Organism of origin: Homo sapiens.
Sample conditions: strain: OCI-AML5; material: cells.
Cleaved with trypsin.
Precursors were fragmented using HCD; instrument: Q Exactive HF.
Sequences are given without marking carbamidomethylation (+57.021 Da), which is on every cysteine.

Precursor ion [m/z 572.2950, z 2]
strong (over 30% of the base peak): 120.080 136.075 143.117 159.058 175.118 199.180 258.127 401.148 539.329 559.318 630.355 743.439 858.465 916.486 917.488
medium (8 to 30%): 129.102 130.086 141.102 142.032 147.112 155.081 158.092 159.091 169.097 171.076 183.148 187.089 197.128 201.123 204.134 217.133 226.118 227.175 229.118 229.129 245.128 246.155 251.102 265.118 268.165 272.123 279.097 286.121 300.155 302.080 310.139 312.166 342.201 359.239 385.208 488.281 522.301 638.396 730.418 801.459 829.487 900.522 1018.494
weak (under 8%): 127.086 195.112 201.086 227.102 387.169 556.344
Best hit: [Delta:H(2)C(2)]-VCDIAAELAR
Confidence in the match: highly likely, 90%
Lower-ranked matches: n/a
Intensity explained: 42%; Bond coverage: 9 of 9; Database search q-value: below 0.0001; Protein: Importin-5 (IPO5, O00410); Position in protein: 109-118; Species: Homo sapiens; Observed mass: 1142.575 Da; Residues the ladder does not order: none
Peak annotations: 858.465 = y8, 630.355 = y6, 401.148 = b3, 258.127 = a2, 175.118 = y1, 743.439 = y7, 559.318 = y5, 286.121 = b2, 359.239 = y3, 272.123 = AAE internal, 158.092 = y1-17, 229.129 = y2-17, 300.155 = DIA internal, 1018.494 = y9, 488.281 = y4, 385.208 = IAAE internal, 246.155 = y2